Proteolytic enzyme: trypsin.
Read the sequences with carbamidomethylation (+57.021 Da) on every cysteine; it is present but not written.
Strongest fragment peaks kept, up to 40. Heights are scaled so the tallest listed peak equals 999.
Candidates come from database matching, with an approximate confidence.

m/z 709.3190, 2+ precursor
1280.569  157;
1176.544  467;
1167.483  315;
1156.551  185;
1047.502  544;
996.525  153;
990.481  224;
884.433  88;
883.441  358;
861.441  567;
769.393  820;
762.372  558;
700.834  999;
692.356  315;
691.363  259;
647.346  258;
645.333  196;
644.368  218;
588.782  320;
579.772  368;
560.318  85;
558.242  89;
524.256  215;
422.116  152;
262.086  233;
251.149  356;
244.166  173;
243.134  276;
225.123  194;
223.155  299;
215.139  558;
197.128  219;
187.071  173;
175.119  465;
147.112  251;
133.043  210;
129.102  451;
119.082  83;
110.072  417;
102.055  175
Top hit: TCCLNPATSTHR
Estimated probability: 90%
Modified residues: only the fixed ones | Elemental formula: C55H92N20O20S2 | Theoretical neutral mass: 1416.6238 Da | Precursor mass error: -0.3 ppm | Backbone bonds with an ion: 5 of 11 | Residues whose order the peaks leave open: T1-C2, P6-H11
Fragment assignments:
1280.569  157 none;
1176.544  467 none;
1167.483  315 none;
1156.551  185 y10;
1047.502  544 none;
996.525  153 y9;
990.481  224 none;
884.433  88 none;
883.441  358 y8;
861.441  567 none;
769.393  820 y7;
762.372  558 none;
700.834  999 none;
692.356  315 none;
691.363  259 none;
647.346  258 none;
645.333  196 none;
644.368  218 none;
588.782  320 none;
579.772  368 none;
560.318  85 none;
558.242  89 none;
524.256  215 none;
422.116  152 b3;
262.086  233 b2;
251.149  356 none;
244.166  173 none;
243.134  276 none;
225.123  194 none;
223.155  299 none;
215.139  558 none;
197.128  219 none;
187.071  173 none;
175.119  465 y1;
147.112  251 none;
133.043  210 Imm-C(cam);
129.102  451 none;
119.082  83 none;
110.072  417 Imm-H;
102.055  175 none